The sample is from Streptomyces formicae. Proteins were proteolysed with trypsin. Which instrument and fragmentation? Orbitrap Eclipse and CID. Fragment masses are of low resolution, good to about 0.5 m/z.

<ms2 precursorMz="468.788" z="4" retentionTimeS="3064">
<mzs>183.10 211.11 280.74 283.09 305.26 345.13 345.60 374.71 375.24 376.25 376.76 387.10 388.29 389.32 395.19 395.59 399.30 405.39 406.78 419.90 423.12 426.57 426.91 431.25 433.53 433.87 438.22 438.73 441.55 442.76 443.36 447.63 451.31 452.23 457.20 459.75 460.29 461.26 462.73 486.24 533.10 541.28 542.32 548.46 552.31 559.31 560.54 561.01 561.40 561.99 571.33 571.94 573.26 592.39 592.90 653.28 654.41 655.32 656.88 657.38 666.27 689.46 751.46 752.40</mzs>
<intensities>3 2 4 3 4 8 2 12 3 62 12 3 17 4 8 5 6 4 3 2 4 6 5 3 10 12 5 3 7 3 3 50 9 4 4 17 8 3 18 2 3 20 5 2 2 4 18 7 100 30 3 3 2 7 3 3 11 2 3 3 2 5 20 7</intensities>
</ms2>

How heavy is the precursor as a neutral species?
1871.123 Da, found by subtracting 1.00728 from the m/z and multiplying the difference by 4.

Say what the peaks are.
399.30 -> y3, 541.28 -> y5, 654.41 -> y6, 751.46 -> y7, 592.39 -> y8^2+, 656.88 -> y9^2+, 560.54 -> b3, 689.46 -> b4, 561.40 -> b5^2+, 376.25 -> b1 or y7^2+, 655.32 -> y6 isotope, 752.40 -> y7 isotope

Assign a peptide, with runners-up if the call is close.
* [TMTpro]-AALEK[TMTpro]PIAAHSR, secure, 99%

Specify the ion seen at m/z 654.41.
mz=654.41; ion=y6; description=the last 6 residues (IAAHSR), charge 1+

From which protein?
CAIB/BAIF family protein (KY5_0316c, A0A291Q1H5), residues 292 to 303.

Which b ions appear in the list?
b3, b4 and b5.